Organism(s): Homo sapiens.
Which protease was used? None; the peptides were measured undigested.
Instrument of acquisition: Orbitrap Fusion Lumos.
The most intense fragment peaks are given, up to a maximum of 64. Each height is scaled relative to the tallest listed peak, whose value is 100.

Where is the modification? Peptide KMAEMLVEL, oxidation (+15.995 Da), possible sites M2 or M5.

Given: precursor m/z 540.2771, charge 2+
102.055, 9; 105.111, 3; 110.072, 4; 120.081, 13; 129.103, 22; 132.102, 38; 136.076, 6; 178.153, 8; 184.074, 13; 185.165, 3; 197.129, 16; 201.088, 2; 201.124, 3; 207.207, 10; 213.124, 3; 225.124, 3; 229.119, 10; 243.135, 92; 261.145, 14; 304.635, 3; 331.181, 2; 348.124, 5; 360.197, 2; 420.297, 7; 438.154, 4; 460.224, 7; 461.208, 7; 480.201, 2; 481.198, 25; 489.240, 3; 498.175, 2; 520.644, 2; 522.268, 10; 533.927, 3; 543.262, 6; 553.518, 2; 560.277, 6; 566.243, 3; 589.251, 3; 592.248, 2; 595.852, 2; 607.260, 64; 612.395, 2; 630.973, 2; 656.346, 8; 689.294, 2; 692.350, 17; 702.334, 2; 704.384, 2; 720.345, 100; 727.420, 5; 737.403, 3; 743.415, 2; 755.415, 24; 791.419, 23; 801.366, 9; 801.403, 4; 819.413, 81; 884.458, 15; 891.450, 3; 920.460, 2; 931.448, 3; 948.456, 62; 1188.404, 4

It sits on M5: KMAEM(+15.99)LVEL. Fits M5, not M2: b(3) at 331.181 and b(4) at 460.224.

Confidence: 0.99
Fragment ions: imm. E 102.055; y(1) 132.102; internal-AE 201.088; internal-VE-CO 201.124; internal-VE 229.119; y(2)-H2O 243.135; y(2) 261.145; b(3) 331.181; internal-AEM(+15.99) 348.124; internal-M(+15.99)LV 360.197; b(4) 460.224; internal-AEM(+15.99)L 461.208; internal-EM(+15.99)LV 489.240; b(5)-CH4SO 543.262; b(5)-H2O 589.251; b(5) 607.260; b(6)-CH4SO 656.346; a(6) 692.350; b(6)-H2O 702.334; b(6) 720.345; b(7)-CH4SO 755.415; a(7) 791.419; b(7)-H2O 801.403; b(7) 819.413; b(8)-CH4SO 884.458; a(8) 920.460; b(8) 948.456